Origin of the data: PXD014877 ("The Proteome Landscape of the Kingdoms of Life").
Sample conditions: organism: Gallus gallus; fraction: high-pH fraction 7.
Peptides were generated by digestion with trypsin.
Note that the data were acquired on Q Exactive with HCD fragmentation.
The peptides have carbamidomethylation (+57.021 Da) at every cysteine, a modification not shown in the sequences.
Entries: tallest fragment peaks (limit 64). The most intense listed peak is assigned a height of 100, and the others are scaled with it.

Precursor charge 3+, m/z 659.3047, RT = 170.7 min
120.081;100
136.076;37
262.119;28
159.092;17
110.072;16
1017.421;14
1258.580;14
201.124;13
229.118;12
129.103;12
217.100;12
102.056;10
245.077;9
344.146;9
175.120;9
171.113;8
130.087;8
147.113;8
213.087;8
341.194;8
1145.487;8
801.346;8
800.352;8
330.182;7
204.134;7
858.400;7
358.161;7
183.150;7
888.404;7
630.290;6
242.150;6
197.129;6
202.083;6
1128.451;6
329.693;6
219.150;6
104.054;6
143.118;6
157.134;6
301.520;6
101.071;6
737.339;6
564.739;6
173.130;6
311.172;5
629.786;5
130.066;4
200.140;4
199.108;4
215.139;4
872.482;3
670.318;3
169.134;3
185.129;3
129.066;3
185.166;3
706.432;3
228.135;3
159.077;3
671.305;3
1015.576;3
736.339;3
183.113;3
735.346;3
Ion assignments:
147.11 y1
204.13 y2
341.19 y3
670.32 y6
1017.42 y8
1145.49 y9
1258.58 y10
629.79 y10(2+)
801.35 y13(2+)
262.12 b2
129.10 y1-H2O
130.09 y1-NH3
1128.45 y9-NH3
564.74 y9-NH3(2+)
200.14 int(NI-CO)
201.12 int(ID-CO)
228.14 int(NI)
229.12 int(ID)
242.15 int(LQ)
245.08 int(DE)
344.15 int(DEV)
358.16 int(IDE)
101.07 Imm-Q
102.06 Imm-E
110.07 Imm-H
120.08 Imm-F
159.09 Imm-W
630.29 y10(2+) M+1
ID: FNIDEVLQEW[Dioxidation]EAEHGK
Conf.: strong, 85%
Formula: C87H126N22O31
Theoretical neutral mass: 1974.8959 Da
Precursor mass error: -1.9 ppm
Explained intensity: 61%
Backbone bonds with an ion: 9 of 15
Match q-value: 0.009